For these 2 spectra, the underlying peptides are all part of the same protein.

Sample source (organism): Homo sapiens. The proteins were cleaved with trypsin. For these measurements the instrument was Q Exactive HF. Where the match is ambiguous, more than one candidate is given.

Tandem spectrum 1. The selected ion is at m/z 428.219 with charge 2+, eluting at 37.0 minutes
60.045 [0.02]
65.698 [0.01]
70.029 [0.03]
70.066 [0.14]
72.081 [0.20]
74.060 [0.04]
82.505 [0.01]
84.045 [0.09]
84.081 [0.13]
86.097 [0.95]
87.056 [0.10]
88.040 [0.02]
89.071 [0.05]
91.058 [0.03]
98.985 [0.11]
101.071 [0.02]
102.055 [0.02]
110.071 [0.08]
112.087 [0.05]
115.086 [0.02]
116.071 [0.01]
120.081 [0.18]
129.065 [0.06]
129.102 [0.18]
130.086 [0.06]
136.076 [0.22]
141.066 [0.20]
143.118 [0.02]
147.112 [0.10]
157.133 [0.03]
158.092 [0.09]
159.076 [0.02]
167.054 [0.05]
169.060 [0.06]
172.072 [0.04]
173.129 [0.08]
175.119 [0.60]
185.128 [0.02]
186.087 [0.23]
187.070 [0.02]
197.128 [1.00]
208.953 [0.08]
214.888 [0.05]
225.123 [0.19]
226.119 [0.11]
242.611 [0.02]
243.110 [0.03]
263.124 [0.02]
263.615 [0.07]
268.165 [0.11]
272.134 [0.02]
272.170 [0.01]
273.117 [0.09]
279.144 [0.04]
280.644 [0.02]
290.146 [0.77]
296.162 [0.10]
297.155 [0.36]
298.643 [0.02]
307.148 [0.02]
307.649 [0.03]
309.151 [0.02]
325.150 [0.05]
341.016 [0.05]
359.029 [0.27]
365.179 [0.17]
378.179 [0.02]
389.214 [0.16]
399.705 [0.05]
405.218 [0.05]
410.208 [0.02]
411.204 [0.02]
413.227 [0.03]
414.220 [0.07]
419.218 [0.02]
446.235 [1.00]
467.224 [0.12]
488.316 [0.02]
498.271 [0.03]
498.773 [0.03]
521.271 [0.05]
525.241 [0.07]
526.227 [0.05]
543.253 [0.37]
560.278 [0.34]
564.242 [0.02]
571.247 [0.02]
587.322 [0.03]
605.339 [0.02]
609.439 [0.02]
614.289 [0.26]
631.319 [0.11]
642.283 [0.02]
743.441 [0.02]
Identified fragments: y1 = 175.119; y2 = 290.146; y3 = 389.214; y4 = 446.235; y5 = 560.278; y5++ = 280.644; y6 = 631.319; b2 = 225.123; b3 = 296.162; b5 = 467.224; y1-NH3 = 158.092; y2-H2O = 272.134; y2-NH3 = 273.117; y5-NH3 = 543.253; y6-NH3 = 614.289; y6-NH3++ = 307.649; a1 = 84.045; a2 = 197.128; a3 = 268.165; prec-H2O++ = 419.218; int. LA-CO = 157.133; int. NG = 172.072; int. LA = 185.128; int. AN = 186.087; int. ANG = 243.110; immonium V = 72.081; immonium L/I = 86.097; immonium N = 87.056; immonium D = 88.040; immonium Q = 101.071; immonium R-NH3 = 112.087
Call: (-17.03)-QLANGVDR [confident, 99%]

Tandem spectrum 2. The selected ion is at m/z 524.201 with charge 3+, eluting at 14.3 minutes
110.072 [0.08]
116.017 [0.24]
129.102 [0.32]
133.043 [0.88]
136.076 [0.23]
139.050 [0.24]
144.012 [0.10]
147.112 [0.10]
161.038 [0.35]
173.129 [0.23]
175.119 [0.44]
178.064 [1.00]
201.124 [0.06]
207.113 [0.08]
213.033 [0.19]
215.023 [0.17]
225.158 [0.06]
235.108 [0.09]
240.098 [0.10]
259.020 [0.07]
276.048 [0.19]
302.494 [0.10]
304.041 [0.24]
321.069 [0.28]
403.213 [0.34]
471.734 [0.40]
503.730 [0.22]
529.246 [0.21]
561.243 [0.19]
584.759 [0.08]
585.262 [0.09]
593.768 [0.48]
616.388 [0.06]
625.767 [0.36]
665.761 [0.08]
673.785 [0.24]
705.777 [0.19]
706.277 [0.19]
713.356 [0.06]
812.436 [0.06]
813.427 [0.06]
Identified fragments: y1 = 175.119; y3 = 403.213; y8++ = 503.730; y9++ = 561.243; y10++ = 625.767; y11++ = 705.777; b2 = 321.069; y8-CH4SO++ = 471.734; y9-CH4SO++ = 529.246; y10-CH4SO++ = 593.768; y11-CH4SO++ = 673.785; a1 = 133.043; y11++ isotope = 706.277
Call: C(+57.02)C(+57.02)EDGM(+15.99)RENPMR [confident, 98%]

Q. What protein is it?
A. Complement C3 (C3, P01024).